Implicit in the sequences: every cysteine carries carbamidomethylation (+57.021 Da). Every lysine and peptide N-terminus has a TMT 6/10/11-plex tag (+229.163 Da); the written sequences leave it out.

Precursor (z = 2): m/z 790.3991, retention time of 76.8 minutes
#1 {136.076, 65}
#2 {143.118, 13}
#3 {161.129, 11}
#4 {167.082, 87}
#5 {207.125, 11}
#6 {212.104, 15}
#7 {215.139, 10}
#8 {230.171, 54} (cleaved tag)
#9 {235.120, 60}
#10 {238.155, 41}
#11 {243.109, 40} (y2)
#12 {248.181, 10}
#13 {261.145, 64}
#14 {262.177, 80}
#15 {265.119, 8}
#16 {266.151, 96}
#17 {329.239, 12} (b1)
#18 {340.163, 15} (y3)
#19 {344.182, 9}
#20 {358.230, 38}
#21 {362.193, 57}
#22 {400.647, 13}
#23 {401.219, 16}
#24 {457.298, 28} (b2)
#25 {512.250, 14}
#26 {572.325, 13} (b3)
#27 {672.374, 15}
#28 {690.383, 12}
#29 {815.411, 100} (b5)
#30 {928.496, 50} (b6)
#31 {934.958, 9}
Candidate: VQDQDLPNTPHS
Match probability: 0.99
Chemical formula: C64[13C]4H107N18[15N]O24
Explained intensity: 29%
Cleavages seen: 7 of 11
Termini: one end was not made by the enzyme
Residues whose order the peaks leave open: Q4-D5, P7-T9, H11-S12

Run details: Digested with trypsin. Mass spectrometer used: Q Exactive HF.